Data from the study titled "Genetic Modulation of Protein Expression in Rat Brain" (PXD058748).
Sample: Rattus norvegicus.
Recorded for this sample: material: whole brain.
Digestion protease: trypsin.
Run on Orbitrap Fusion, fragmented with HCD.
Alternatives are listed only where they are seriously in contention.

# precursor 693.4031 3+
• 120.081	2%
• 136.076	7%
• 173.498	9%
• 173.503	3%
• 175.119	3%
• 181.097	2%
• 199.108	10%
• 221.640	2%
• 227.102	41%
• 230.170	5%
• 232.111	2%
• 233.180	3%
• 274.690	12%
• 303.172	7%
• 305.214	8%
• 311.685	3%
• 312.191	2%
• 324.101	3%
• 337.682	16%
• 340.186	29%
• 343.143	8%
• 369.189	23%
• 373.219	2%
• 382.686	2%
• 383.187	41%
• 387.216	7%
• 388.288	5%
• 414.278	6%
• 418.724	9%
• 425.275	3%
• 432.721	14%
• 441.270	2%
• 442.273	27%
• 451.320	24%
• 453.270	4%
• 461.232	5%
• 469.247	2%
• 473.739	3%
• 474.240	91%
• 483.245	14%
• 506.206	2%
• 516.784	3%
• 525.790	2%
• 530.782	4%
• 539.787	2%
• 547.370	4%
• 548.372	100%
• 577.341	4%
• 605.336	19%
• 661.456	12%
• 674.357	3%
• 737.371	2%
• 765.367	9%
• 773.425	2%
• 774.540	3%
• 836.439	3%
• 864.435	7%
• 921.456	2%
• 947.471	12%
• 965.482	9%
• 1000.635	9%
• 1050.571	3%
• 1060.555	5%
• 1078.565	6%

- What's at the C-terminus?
  Lysine, written K.

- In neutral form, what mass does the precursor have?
  From (m/z − 1.00728) × 3 we get 2077.187 Da.

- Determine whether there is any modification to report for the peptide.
  Yes, this peptide carries a TMTpro tag on the N-terminus, carbamidomethylation on C3 and a TMTpro tag on K12.

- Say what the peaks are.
  451.320 = y1 +K[+304.2071]; 548.372 = y2 +P; 274.690 = y2²⁺; 661.456 = y3 +L; 774.540 = y4 +I; 1000.635 = y6 +PE; 442.273 = b1 +[+304.2071]-H; 221.640 = b1²⁺; 605.336 = b2 +Y; 303.172 = b2²⁺; 765.367 = b3 +C[+57.0215]; 383.187 = b3²⁺; 864.435 = b4 +V; 432.721 = b4²⁺; 965.482 = b5 +T; 483.245 = b5²⁺; 1078.565 = b6 +I; 539.787 = b6²⁺; 947.471 = b5-H2O; 474.240 = b5-H2O²⁺; 1060.555 = b6-H2O; 530.782 = b6-H2O²⁺; 414.278 = a1; 577.341 = a2; 737.371 = a3; 836.439 = a4; 1050.571 = a6; 199.108 = internal PE-CO; 227.102 = internal PE; 312.191 = internal TIP; 324.101 = internal YC[+57.0215]; 340.186 = internal IPE; 453.270 = internal IPEI; 136.076 = Imm-Y; 305.214 = cleaved tag

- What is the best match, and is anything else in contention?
  [+304.2071]-HYC[+57.0215]VTIPEILPK[+304.2071]
Conf.: secure, 99%

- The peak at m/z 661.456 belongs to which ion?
  The ion observed at m/z 661.456 is y3. It represents the last 3 residues (LPK), charge 1+.

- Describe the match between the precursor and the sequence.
  Using the theoretical m/z of 693.4036, one obtains an error of -0.8 ppm.

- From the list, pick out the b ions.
  b1, b2, b3, b4, b5 and b6.